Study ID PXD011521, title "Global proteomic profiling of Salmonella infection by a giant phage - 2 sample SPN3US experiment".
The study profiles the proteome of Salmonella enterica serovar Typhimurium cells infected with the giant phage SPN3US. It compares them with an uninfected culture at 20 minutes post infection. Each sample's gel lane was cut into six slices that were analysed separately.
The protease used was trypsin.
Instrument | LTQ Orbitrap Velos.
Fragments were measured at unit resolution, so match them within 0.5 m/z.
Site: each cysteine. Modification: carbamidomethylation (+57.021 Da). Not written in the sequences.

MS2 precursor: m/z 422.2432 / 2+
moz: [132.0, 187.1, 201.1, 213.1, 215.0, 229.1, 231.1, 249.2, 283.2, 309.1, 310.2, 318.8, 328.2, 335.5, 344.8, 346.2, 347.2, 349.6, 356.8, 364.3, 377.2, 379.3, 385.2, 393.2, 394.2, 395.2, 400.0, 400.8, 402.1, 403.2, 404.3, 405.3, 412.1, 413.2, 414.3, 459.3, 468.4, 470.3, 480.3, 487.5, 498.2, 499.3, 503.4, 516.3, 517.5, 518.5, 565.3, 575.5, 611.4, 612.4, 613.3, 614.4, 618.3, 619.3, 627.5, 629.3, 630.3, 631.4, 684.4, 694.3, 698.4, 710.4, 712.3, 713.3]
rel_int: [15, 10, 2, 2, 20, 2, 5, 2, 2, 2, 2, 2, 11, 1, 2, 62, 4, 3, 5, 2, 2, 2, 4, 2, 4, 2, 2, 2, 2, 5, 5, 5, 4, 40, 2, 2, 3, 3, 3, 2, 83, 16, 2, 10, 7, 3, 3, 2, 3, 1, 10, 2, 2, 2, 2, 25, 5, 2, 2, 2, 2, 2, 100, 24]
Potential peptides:
1) DVLGLDVL (85%)
2) DVIGIDVL (15%)
I/L variants: identical fragment masses.
Elemental formula: C38H66N8O13; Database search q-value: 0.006; Measured neutral mass: 842.472 Da; Order not shown by the fragments: D1-V2
Peak annotations (best match): 132.0 -> y1 | 187.1 -> a2 | 215.0 -> b2 | 231.1 -> y2 | 328.2 -> b3 | 346.2 -> y3 | 385.2 -> b4 | 413.2 -> precursor-H2O++ | 480.3 -> b5-H2O | 498.2 -> b5 | 499.3 -> b5 M+1 | 516.3 -> y5 | 611.4 -> y6-H2O | 612.4 -> y6-H2O M+1 | 613.3 -> b6 | 614.4 -> b6 M+1 | 629.3 -> y6 | 630.3 -> y6 M+1 | 694.3 -> b7-H2O | 712.3 -> b7 | 713.3 -> b7 M+1